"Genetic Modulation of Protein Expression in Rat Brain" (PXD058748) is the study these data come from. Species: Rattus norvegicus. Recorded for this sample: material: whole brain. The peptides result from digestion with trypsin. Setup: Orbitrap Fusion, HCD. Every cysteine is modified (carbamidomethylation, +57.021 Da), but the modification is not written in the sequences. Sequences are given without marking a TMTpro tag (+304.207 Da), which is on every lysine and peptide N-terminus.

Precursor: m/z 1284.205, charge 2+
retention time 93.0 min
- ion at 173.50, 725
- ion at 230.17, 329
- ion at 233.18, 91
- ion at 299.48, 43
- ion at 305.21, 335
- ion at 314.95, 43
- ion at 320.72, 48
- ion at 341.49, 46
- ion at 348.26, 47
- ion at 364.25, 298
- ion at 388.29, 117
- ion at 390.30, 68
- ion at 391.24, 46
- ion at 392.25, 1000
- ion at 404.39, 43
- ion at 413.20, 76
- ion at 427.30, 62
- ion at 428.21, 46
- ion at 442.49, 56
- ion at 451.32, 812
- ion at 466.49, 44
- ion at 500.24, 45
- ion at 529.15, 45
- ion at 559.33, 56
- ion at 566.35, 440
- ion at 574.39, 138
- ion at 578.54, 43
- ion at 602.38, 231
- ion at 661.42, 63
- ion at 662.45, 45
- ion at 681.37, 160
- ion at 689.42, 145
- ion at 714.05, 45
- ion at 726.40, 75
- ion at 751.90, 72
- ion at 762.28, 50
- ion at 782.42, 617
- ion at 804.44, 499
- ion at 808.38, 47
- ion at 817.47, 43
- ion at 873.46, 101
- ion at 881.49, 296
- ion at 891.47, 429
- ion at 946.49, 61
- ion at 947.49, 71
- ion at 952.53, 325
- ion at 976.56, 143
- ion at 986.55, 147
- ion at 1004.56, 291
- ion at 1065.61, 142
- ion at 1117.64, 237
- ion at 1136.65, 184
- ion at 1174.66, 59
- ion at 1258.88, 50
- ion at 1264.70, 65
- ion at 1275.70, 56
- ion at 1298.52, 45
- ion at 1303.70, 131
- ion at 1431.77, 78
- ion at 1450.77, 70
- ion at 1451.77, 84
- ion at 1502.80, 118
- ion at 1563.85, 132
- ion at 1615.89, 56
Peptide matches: {"SPLSDSILGEQALAVTDDK": 0.99}
Mods: only the fixed ones
Formula: C99[13C]14H189N23[15N]4O39
Explained intensity: 76%
Bond coverage: 17 of 18
Measured neutral mass: 2566.395 Da
Residues whose order the peaks leave open: P2-L3
What each peak is:
y1 451.32
y2 566.35
y3 681.37
y4 782.42
y5 881.49
y6 952.53
y7 1065.61
y8 1136.65
y9 1264.70
y11 1450.77
y12 1563.85
b1 392.25
b3 602.38
b4 689.42
b5 804.44
b6 891.47
b7 1004.56
b8 1117.64
b9 1174.66
b10 1303.70
b11 1431.77
b12 1502.80
b13 1615.89
b6-18 873.46
b7-18 986.55
a1 364.25
a3 574.39
a4 661.42
a7 976.56
precursor-17(2+) 1275.70
PLSD internal 413.20
LGEQ internal 428.21
PLSDS internal 500.24
whole tag 305.21
y11 M+1 1451.77